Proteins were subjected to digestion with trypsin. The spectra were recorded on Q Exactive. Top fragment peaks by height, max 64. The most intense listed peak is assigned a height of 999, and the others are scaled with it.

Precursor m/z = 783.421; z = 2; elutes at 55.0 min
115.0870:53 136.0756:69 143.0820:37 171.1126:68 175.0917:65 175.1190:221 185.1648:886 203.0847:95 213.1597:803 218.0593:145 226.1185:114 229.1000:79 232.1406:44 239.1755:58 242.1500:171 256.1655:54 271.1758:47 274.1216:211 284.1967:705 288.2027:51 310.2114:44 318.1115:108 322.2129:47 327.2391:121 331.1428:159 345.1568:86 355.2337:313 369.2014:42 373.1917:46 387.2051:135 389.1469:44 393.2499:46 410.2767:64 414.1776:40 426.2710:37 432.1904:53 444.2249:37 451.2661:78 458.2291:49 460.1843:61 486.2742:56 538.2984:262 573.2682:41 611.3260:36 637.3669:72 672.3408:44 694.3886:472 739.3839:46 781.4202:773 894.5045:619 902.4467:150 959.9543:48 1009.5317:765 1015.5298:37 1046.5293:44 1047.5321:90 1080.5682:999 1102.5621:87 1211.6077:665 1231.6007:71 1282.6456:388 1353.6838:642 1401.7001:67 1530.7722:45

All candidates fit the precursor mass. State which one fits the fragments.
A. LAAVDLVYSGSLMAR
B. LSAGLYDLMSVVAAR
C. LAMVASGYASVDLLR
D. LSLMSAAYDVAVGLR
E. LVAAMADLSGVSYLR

Answer: E

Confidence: 99%
Ion assignments: int(AA-CO) = 115.0870, imm Y = 136.0756, int(AA) = 143.0820, int(VA) = 171.1126, int(AM-CO) = 175.0917, y1 = 175.1190, a2 = 185.1648, int(AM) = 203.0847, b2 = 213.1597, int(VAA) = 242.1500, y2-NH3 = 271.1758, int(AAM) = 274.1216, b3 = 284.1967, y2 = 288.2027, int(MAD) = 318.1115, a4 = 327.2391, int(AAMA) = 345.1568, b4 = 355.2337, int(VAAM) = 373.1917, int(AMAD) = 389.1469, y3 = 451.2661, b5 = 486.2742, y4 = 538.2984, y5 = 637.3669, b7 = 672.3408, y6 = 694.3886, y7 = 781.4202, y8 = 894.5045, y9 = 1009.5317, y10 = 1080.5682, y11 = 1211.6077, y12 = 1282.6456, y13 = 1353.6838
Further peaks fit a co-eluting peptide: C(cam)GLTPQYEGLESIYQELHGR, charge 3, m/z 784.04; its peaks: b2 = 218.0593, y2 = 232.1406, b3 = 331.1428, y3 = 369.2014, b4 = 432.1904, y5 = 611.3260, y6 = 739.3839, y7 = 902.4467, y8 = 1015.5298, y9 = 1102.5621, y10 = 1231.6007